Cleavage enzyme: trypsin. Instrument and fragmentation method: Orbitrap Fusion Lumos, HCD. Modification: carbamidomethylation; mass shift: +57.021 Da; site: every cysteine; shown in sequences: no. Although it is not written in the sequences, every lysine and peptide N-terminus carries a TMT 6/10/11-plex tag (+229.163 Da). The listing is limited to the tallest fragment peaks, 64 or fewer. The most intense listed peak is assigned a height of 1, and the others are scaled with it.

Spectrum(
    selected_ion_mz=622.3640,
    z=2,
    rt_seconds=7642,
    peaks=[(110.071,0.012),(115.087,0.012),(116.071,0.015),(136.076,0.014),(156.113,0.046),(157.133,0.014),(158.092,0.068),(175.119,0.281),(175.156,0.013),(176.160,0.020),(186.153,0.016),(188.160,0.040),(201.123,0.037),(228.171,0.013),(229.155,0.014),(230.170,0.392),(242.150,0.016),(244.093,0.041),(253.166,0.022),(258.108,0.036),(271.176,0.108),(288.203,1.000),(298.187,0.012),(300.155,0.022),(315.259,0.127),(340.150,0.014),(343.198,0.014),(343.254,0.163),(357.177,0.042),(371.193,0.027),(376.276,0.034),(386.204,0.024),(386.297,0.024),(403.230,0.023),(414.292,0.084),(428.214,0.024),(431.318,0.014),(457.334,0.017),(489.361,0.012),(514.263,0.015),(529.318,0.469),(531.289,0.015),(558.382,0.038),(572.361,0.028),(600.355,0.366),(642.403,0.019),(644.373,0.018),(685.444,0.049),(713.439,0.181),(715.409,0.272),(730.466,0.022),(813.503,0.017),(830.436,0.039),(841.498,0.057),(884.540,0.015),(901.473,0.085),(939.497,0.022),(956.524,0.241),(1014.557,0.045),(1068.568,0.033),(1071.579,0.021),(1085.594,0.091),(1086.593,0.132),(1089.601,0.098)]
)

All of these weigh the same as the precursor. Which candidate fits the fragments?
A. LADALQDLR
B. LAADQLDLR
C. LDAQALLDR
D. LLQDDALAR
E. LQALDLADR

Select A (LADALQDLR). Matches among the b and y ions: 15 for A, 11 for B, 7 for C, 3 for D and 3 for E.

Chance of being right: 99%
Labelled peaks: {"158.092": "y1-NH3", "175.119": "y1", "230.170": "whole tag", "242.150": "internal-LQ", "244.093": "internal-QD", "258.108": "internal-ADA", "271.176": "y2-NH3", "288.203": "y2", "300.155": "internal-DAL", "315.259": "a1", "343.254": "b1", "357.177": "internal-LQD", "371.193": "internal-ADAL", "386.204": "y3-NH3", "386.297": "a2", "403.230": "y3", "414.292": "b2", "428.214": "internal-DALQ", "514.263": "y4-NH3", "529.318": "b3", "531.289": "y4", "572.361": "a4", "600.355": "b4", "644.373": "y5", "685.444": "a5", "713.439": "b5", "715.409": "y6", "813.503": "a6", "830.436": "y7", "841.498": "b6", "901.473": "y8", "939.497": "b7-NH3", "956.524": "b7"}